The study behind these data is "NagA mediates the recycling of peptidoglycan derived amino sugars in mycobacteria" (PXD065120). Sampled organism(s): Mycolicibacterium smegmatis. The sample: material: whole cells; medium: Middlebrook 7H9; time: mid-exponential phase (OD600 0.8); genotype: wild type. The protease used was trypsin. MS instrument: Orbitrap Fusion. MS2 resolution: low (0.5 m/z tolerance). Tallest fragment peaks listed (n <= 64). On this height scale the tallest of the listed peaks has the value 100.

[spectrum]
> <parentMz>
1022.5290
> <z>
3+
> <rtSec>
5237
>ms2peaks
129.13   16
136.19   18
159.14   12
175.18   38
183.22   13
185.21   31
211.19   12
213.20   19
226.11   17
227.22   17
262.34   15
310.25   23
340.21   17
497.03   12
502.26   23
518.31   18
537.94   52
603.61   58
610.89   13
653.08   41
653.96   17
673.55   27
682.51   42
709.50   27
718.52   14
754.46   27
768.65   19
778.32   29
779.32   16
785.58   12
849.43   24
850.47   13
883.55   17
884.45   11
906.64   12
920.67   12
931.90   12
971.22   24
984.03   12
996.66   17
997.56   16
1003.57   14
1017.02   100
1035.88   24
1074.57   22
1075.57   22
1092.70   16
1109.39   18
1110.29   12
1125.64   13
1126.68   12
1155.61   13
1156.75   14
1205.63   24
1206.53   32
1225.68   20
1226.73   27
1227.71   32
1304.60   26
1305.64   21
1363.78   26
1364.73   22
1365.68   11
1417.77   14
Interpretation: SREIYEAPGAMVLITAHTELEHVTLER
Confidence: 99%
Chemical formula: C134H217N37O43S
Calculated mass: 3064.5652 Da
Precursor error: +0.0 ppm
Explained intensity: 59%
Cleavages seen: 16 of 26
Protein's organism: Mycolicibacterium smegmatis
Neutral mass: 3064.565 Da
What each peak is:
y1 175.18
y4 518.31
y6 754.46
y7 883.55
y9 1125.64
y10 1226.73
y11 1363.78
y11++ 682.51
y13++ 768.65
y20++ 1109.39
b6 778.32
b7 849.43
b9 1003.57
b9++ 502.26
b10 1074.57
b10++ 537.94
b11 1205.63
b11++ 603.61
b12 1304.60
b12++ 653.08
b13 1417.77
b13++ 709.50
b17++ 920.67
b18++ 971.22
b19++ 1035.88
b21++ 1156.75
b2-H2O 226.11
b2-NH3 227.22
y8 or y17++ 996.66
immonium Y 136.19
b6 isotope 779.32
b7 isotope 850.47
y7 isotope 884.45
b12 isotope 1305.64
y11 isotope 1364.73